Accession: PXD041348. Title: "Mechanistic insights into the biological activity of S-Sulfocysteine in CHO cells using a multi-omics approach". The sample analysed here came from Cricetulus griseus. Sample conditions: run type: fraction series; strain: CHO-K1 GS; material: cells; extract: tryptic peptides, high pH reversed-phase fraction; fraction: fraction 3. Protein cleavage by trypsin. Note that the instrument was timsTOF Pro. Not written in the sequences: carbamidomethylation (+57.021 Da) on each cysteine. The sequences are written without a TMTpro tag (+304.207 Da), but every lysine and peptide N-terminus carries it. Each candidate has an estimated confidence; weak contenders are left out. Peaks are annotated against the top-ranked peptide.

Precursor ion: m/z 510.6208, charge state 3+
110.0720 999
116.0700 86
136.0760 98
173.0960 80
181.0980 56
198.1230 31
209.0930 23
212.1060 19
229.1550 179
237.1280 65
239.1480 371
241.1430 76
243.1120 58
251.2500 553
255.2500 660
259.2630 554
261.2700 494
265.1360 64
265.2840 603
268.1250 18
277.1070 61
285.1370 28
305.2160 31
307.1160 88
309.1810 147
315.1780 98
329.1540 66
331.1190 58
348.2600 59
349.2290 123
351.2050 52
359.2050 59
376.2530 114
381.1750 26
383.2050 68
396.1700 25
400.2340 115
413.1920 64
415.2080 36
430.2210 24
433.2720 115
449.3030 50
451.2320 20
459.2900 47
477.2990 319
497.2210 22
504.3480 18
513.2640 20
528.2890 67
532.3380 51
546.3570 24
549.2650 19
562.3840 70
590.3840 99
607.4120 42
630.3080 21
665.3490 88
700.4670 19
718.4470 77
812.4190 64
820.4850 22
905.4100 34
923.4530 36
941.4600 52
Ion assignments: 400.2340 is y3 | 528.2890 is y4 | 665.3490 is y5 | 812.4190 is y6 | 376.2530 is b1 | 477.2990 is b2 | 590.3840 is b3 | 718.4470 is b4 | 383.2050 is y3-NH3 | 923.4530 is y7-NH3 | 459.2900 is b2-H2O | 348.2600 is a1 | 449.3030 is a2 | 562.3840 is a3 | 413.1920 is int. QFH | 110.0720 is imm H | 305.2160 is intact tag
Potential peptides:
1. ATIQFHQPQR (prob. 0.99)
Monoisotopic mass: 1528.8435 Da
Precursor error: -1.9 ppm
Backbone bonds with an ion: 7 of 9